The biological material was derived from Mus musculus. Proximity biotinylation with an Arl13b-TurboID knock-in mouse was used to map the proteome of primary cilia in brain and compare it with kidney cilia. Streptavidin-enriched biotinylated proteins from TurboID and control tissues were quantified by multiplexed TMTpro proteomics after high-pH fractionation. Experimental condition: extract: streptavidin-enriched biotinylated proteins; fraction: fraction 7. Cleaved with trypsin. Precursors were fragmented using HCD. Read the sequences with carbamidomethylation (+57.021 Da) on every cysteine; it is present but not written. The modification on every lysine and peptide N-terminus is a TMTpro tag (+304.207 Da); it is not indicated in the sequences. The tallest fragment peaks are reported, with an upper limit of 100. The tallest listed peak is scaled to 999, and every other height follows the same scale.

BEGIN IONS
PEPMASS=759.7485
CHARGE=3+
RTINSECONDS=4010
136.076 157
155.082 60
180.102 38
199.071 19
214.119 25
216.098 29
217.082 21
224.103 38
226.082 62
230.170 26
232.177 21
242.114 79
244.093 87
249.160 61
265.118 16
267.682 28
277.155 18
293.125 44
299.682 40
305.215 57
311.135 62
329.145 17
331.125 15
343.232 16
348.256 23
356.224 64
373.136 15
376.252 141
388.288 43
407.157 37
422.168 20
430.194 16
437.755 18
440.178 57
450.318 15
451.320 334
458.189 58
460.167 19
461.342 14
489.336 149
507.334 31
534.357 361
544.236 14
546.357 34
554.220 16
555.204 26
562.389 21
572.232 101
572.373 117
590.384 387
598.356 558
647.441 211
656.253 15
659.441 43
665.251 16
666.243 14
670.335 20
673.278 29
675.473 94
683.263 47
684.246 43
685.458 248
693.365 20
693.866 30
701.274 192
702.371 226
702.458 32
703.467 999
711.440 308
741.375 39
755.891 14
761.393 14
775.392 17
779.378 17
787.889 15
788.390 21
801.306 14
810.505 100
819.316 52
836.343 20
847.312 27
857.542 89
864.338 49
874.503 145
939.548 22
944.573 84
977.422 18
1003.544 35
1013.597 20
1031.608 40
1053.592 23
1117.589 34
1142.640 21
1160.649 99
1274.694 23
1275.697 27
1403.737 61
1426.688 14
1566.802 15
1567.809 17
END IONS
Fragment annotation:
| m/z | ion |
|---|---|
| 451.320 | y1 +K |
| 598.356 | y2 +M[Oxidation] |
| 299.682 | y2^2 |
| 711.440 | y3 +I |
| 356.224 | y3^2 |
| 874.503 | y4 +Y |
| 437.755 | y4^2 |
| 1003.544 | y5 +E |
| 1117.589 | y6 +N |
| 787.889 | y11^2 |
| 376.252 | b1 +A |
| 489.336 | b2 +L |
| 590.384 | b3 +T |
| 703.467 | b4 +L |
| 857.542 | b6 +PG |
| 944.573 | b7 +S |
| 1031.608 | b8 +S |
| 1160.649 | b9 +E |
| 1274.694 | b10 +N |
| 1403.737 | b11 +E |
| 1566.802 | b12 +Y |
| 534.357 | y2-64 |
| 267.682 | y2-64^2 |
| 647.441 | y3-64 |
| 810.505 | y4-64 |
| 939.548 | y5-64 |
| 1053.592 | y6-64 |
| 755.891 | y11-64^2 |
| 779.378 | y11-17^2 |
| 572.373 | b3-18 |
| 685.458 | b4-18 |
| 1013.597 | b8-18 |
| 1142.640 | b9-18 |
| 348.256 | a1 |
| 461.342 | a2 |
| 562.389 | a3 |
| 675.473 | a4 |
| 155.082 | internal PG |
| 199.071 | internal SE-18 |
| 216.098 | internal EN-28 |
| 217.082 | internal SE |
| 224.103 | internal PGS-18 |
| 226.082 | internal EN-18 |
| 242.114 | internal PGS |
| 244.093 | internal EN |
| 249.160 | internal YI-28 |
| 277.155 | internal YI |
| 329.145 | internal PGSS |
| 331.125 | internal SEN |
| 373.136 | internal ENE |
| 407.157 | internal NEY |
| 458.189 | internal PGSSE |
| 460.167 | internal SENE |
| 572.232 | internal PGSSEN |
| 136.076 | immonium Y |
| 305.215 | whole tag |
| 788.390 | y11^2 iso1 |
| 1275.697 | b10 iso1 |
| 1567.809 | b12 iso1 |
Peptide candidates:
* ALTLPGSSENEYIM[Oxidation]K - high
Precursor mass error: +0.8 ppm; Share of listed intensity explained: 80%; Cleavages seen: 13 of 14; Protein: Exportin-2 (Cse1l, Q9ERK4); Measured neutral mass: 2276.224 Da